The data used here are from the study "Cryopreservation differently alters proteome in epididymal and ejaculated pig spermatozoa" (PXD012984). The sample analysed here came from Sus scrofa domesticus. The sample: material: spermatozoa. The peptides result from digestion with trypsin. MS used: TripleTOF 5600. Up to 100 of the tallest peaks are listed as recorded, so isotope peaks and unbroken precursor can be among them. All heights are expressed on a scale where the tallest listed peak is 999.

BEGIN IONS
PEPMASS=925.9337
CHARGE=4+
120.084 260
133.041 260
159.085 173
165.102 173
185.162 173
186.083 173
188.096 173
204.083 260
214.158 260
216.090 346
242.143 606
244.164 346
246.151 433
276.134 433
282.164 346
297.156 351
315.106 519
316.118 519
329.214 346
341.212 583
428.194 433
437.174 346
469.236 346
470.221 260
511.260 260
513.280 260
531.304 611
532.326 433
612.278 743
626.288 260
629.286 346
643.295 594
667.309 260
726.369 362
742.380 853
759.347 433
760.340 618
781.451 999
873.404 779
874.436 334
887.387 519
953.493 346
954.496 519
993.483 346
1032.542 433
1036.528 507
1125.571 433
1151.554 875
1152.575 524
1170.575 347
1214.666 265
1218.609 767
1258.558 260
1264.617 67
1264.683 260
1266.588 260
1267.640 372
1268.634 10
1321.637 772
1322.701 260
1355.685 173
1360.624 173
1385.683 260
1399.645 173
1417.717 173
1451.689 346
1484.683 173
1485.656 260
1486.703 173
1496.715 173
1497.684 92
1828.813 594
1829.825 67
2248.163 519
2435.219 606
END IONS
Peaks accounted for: 246.151 -> y2, 531.304 -> y4, 781.451 -> y6, 953.493 -> y8, 1385.683 -> y12, 1828.813 -> y16, 1266.588 -> y21 2+, 643.295 -> b7, 742.380 -> b8, 873.404 -> b9, 1484.683 -> b14, 1036.528 -> y9-CH4SO, 1496.715 -> y13-H2O, 1497.684 -> y13-NH3, 626.288 -> b7-NH3, 1151.554 -> b12-H2O, 297.156 -> int PAQ, 428.194 -> int MPAQ, 612.278 -> int PAQWE, 759.347 -> int PAQWEF, 1829.825 -> y16 iso1
Peptide: IGGTNAEVMPAQWEFQIGPC(+57.02)EGIDM(+15.99)GDHLWVAR 0.90
Elemental formula: C162H242N44O50S3
Error: +4.0 ppm
Intensity explained: 35%
Cleavages seen: 11 of 32
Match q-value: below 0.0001
Stretches of unproven order: I1-E7, P10-Q12, W13-E14, F15-I17, G18-E21, G22-M25, G26-D27, H28-L29, W30-V31, A32-R33